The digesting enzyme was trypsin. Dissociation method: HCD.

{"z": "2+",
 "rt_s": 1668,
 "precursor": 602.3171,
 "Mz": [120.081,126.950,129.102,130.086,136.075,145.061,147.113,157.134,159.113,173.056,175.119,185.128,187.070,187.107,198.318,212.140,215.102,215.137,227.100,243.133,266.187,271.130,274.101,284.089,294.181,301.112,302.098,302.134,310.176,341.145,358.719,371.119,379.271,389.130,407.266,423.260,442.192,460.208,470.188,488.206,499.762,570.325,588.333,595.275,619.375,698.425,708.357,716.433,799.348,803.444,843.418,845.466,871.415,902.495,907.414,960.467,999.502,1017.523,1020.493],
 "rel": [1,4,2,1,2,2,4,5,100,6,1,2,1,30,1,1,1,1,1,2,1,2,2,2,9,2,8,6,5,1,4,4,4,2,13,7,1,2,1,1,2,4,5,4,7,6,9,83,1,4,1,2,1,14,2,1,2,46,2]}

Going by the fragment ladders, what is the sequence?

The neutral mass is 1202.620 Da for the 2+ precursor at m/z 602.3171.

y fragments, read from the C-terminus, starting with one water and one proton (19.018):
y1 147.113: +128.095 = K
y2 310.176: +163.063 = Y
y3 423.260: +113.084 = L/I
y5 619.375: +196.115 = a gap that fits P + V (order open)
y6 716.433: +97.058 = P
y7 845.466: +129.033 = E
y8 902.495: +57.029 = G
y9 1017.523: +115.028 = D
The gap from the last y ion to the whole peptide (MH+) is 186.10, which corresponds to a gap that fits S + V (order open)

Start at 1.007 (a proton) and follow the b series from the N-terminus:
b2 187.107: +186.100 = a gap that fits S + V (order open)
b3 302.134: +115.027 = D

These singly charged ions give only part of the sequence: [gap 186.100]DGEP[gap 196.115]LYK. Read L as L or I.

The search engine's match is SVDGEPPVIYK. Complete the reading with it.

- SV: calculated 186.100, observed 186.100
- PV: calculated 196.121, observed 196.115
Whole peptide: calculated 1202.618 Da, measured 1202.620.

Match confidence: 99%
Marked peaks: 129.102 -> y1-18 | 130.086 -> y1-17 | 136.075 -> imm. Y | 145.061 -> int(DG-28) | 147.113 -> y1 | 159.113 -> a2 | 173.056 -> int(DG) | 187.070 -> int(GE) | 187.107 -> b2 | 215.102 -> int(VD) | 227.100 -> int(EP) | 284.089 -> int(DGE-18) | 294.181 -> int(PPV) | 302.098 -> int(DGE) | 302.134 -> b3 | 310.176 -> y2 | 341.145 -> b4-18 | 358.719 -> y6^2 | 407.266 -> int(PPVI) | 423.260 -> y3 | 470.188 -> b5-18 | 570.325 -> int(PPVIY) | 619.375 -> y5 | 716.433 -> y6 | 845.466 -> y7 | 902.495 -> y8 | 999.502 -> y9-18 | 1017.523 -> y9